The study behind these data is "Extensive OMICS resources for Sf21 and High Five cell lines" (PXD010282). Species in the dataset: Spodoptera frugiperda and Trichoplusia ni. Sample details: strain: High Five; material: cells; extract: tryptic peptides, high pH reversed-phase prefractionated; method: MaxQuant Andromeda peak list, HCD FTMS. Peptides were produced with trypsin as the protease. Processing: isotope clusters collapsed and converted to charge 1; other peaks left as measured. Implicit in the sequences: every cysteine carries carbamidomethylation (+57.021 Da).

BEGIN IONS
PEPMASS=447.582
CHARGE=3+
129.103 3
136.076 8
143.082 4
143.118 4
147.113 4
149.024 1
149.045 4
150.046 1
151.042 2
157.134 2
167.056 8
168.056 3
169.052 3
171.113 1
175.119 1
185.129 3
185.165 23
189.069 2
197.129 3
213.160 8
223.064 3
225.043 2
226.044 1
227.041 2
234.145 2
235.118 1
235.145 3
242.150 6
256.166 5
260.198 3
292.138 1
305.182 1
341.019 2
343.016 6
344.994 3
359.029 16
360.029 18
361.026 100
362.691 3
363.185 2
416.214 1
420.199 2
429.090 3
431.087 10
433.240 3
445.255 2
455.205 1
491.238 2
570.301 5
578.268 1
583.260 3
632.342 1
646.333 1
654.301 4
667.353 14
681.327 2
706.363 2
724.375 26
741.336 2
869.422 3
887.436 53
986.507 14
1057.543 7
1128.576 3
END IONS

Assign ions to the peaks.
129.103 -> y1-H2O, 136.076 -> imm(Y), 143.082 -> internal AA, 143.118 -> internal AV-CO, 147.113 -> y1, 157.134 -> internal LA-CO, 171.113 -> internal AV, 185.129 -> internal LA, 185.165 -> a2, 213.160 -> b2, 234.145 -> y2, 235.118 -> internal PH, 242.150 -> internal AAV, 256.166 -> internal LAA, 292.138 -> internal GPH, 305.182 -> y3, 362.691 -> y7²⁺, 416.214 -> y4-NH3, 420.199 -> internal GPHQ, 433.240 -> y4, 455.205 -> internal YGPH, 570.301 -> y5, 667.353 -> y6, 706.363 -> y7-H2O, 724.375 -> y7, 869.422 -> y8-H2O, 887.436 -> y8, 986.507 -> y9, 1057.543 -> y10, 1128.576 -> y11

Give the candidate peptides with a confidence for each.
VLAAVYGPHQASK
How sure: very strong, 99%

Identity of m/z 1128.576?
m/z 1128.576 is y11: the last 11 residues (AAVYGPHQASK), charge 1+.

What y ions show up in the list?
y1, y2, y3, y4, y5, y6, y7, y8, y9, y10 and y11.

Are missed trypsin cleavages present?
The peptide contains none.